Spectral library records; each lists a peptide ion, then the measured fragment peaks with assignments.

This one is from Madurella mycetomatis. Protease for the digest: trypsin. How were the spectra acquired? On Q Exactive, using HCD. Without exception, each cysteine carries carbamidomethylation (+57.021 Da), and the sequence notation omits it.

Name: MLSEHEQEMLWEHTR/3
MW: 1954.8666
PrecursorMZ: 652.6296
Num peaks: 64
147.1124 20
159.0915 33 Imm-W
171.1492 15
172.1153 45
173.1293 22
175.1190 41 y1
181.0602 15
183.1491 16
185.1646 33
201.1230 15
213.1605 27
216.0981 43
217.1373 70 a2
228.1343 15
239.1137 23
244.0916 17
245.1293 18 b2
267.1095 32
276.1016 19
276.1667 21 y2
277.1034 20
285.1203 17
290.1155 15
301.1147 16
303.1307 20
339.2033 33
354.1406 30 int. SEH
366.2174 17
409.2190 45
413.2263 48 y3
524.2064 15 int. EHEQ
542.2729 58 y4
553.7871 28
554.2951 51
584.3815 26
611.8024 16
618.3510 21
630.8409 17
631.3484 18
638.2913 15
675.3285 29
701.3394 28
727.3079 21 b6
728.3476 100 y5
731.4250 21
740.2873 29
748.3434 19 y11²⁺
760.3841 21
761.3768 17
800.4096 18
819.3792 23
841.4355 52 y6
865.4111 17
866.4135 19
869.9160 33
890.4197 19
972.4732 20 y7
984.4086 45 b8
1043.4801 29
1090.5349 39
1229.5665 25 y9
1358.6071 27 y10
1359.6263 28
1875.0382 19
Assignment confidence: 0.99

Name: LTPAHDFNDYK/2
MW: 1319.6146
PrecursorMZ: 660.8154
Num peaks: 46
141.1016 22 int. PA-CO
142.1224 23
147.1128 54 y1
152.1069 10
166.0611 6
169.0969 15 int. PA
171.1117 6
175.1186 20
181.0959 8
181.1097 8 int. AH-CO
187.1446 34 a2
200.1034 5
209.1038 19 int. AH
215.1393 15 b2
229.4743 6
235.1073 9
253.0926 35 int. HD
255.1444 9
292.1647 14 y2-H2O
306.1565 21 int. PAH
310.1761 100 y2
313.1877 7
324.1311 15 int. AHD
352.1249 16
377.1453 10 int. DFN
382.1492 10
408.0744 7
421.1828 33 int. PAHD
425.2000 18 y3
469.7037 16 y7²⁺
474.2654 9
492.1734 10 int. DFND
514.2055 14 int. HDFN
540.2538 8
554.2457 9
629.2303 67
682.2957 12 int. PAHDFN
686.3123 24 y5
700.2690 24
784.3251 11
797.3159 46
801.3434 44 y6
938.4015 35 y7
960.3825 12
1009.4464 26 y8
1106.4882 13 y9
Assignment confidence: 0.99

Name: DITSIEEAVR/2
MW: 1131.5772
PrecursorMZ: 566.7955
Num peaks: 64
141.1022 6
147.1126 6
156.1017 7
157.1330 3
158.0928 6 y1-NH3
159.0912 13
169.1333 5
171.0765 5 int. TS-H2O
171.1128 3 int. AV
173.1284 9
175.1192 25 y1
183.1128 6
187.1438 5 int. IT-CO
189.0866 4 int. TS
197.1290 3 int. IT-H2O
201.1234 100 a2
207.1130 9
215.1388 4 int. IT
221.1037 7
228.1127 3
229.1175 19 b2
249.0984 5
253.0921 13
257.1616 4 y2-NH3
259.0923 3 int. EE
267.1092 9
268.1082 5
273.1338 8
274.1875 4 y2
284.1612 7
285.1343 18
301.1279 14
310.1766 10
312.1199 4 int. EEA-H2O
312.1551 6 b3-H2O
328.1966 6 y3-NH3
330.1284 6 int. EEA
330.1666 4 b3
338.1469 4
343.2091 3
345.2239 15 y3
364.1237 3
367.6436 5
381.1779 6
382.1351 6
398.2191 9
447.2363 8
448.1974 7
453.1731 10
456.2573 4 y4-H2O
474.2688 20 y4
585.2960 4 y5-H2O
594.3030 4
603.3088 34 y5
604.2261 3
611.3288 4
616.2393 15
683.4188 7
701.3210 5
716.3939 22 y6
729.3178 8
795.4281 3
803.4261 30 y7
904.4737 52 y8
Assignment confidence: 0.99